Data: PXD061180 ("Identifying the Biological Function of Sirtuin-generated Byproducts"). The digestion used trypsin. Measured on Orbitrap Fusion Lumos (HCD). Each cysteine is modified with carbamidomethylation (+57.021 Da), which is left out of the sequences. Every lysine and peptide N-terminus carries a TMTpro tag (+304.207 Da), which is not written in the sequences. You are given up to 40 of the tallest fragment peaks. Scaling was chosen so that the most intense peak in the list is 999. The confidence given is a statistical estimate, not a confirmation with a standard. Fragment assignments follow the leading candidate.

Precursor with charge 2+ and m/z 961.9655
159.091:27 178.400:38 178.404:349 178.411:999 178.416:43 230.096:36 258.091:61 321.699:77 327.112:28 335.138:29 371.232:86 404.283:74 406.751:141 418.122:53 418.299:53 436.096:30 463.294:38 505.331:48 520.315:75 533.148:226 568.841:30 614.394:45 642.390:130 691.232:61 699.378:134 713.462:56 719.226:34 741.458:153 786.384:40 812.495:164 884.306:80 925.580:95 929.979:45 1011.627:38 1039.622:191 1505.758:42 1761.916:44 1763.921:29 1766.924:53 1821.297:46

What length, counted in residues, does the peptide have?
13 amino acid residues.

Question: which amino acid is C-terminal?
F, that is, phenylalanine.

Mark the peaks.
884.31 = y6, 404.28 = b1, 505.33 = b2, 642.39 = b3, 741.46 = b4, 812.50 = b5, 925.58 = b6, 463.29 = b6^2+, 1039.62 = b7, 520.32 = b7^2+, 568.84 = b8^2+, 786.38 = b11^2+, 614.39 = a3, 713.46 = a4, 1011.63 = a7, 418.12 = int. PCC, 436.10 = int. CCD, 533.15 = int. PCCD, 719.23 = int. PCCDW, 159.09 = Imm-W

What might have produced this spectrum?
VTHVALNPCCDWF (firm, 99%)

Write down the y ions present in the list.
y6.

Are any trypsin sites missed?
None were missed.

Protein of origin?
DNA damage-binding protein 2 (DDB2, Q92466), residues 245 to 257.